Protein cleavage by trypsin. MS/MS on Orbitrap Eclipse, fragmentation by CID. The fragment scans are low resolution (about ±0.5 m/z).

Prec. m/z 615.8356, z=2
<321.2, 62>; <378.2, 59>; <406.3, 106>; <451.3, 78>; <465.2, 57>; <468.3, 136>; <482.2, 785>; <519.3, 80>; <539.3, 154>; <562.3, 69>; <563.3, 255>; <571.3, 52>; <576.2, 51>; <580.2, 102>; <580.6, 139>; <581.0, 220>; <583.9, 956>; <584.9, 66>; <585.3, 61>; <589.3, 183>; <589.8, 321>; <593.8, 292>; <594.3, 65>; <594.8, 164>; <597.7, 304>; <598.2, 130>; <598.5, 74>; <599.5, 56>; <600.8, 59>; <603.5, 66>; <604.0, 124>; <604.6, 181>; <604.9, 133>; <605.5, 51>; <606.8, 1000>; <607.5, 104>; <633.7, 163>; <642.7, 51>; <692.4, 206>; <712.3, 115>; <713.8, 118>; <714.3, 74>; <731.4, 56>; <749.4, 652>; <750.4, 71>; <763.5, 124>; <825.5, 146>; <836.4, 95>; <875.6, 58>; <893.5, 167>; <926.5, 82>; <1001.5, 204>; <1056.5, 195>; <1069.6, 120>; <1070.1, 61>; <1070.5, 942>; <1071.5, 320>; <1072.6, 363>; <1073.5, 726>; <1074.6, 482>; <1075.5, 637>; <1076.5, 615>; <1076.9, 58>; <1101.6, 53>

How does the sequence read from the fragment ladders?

The uncharged mass of the precursor at m/z 615.8356 (2+) is 1229.657 Da.

y fragments, read from the C-terminus, starting with one water and one proton (19.018):
y(n) 482.2: +463.2 = an unread stretch
y(n) 712.3: +230.1 = tentatively D + D, or E + T, or M + V, order unknown
y(n) 825.5: +113.2 = L/I
Step from the final y ion to the whole peptide (MH+): 405.2 = T with the terminal +304.21

The b series goes from the N-terminus, and its starting value is a proton (1.007):
b1 406.3: +405.3 = T with the terminal +304.21
b2 519.3: +113.0 = L/I
b4 749.4: +230.1 = tentatively D + D, or E + T, or M + V, order unknown
b5 836.4: +87.0 = S
b6 893.5: +57.1 = G
b7 1056.5: +163.0 = Y
From the last b ion to the whole peptide (MH+, less water): 156.2 = R

Together the steps give (tmtpro)-TL{230.1}SGYR, with each open stretch written as its mass. Each L may be isoleucine.

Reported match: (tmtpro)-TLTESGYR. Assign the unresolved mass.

230.1 Da is TE, whose residues add up to 230.090.
Its calculated mass is 1229.658 Da, and the precursor gives 1229.657.

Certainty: 99%
What each peak is:
321.2 → y2-NH3
406.3 → b1
465.2 → y4-NH3
482.2 → y4
519.3 → b2
594.3 → y5-NH3
606.8 → precursor-H2O 2+
712.3 → y6
731.4 → b4-H2O
749.4 → b4
750.4 → b4 13C
825.5 → y7
836.4 → b5
875.6 → b6-H2O
893.5 → b6
1056.5 → b7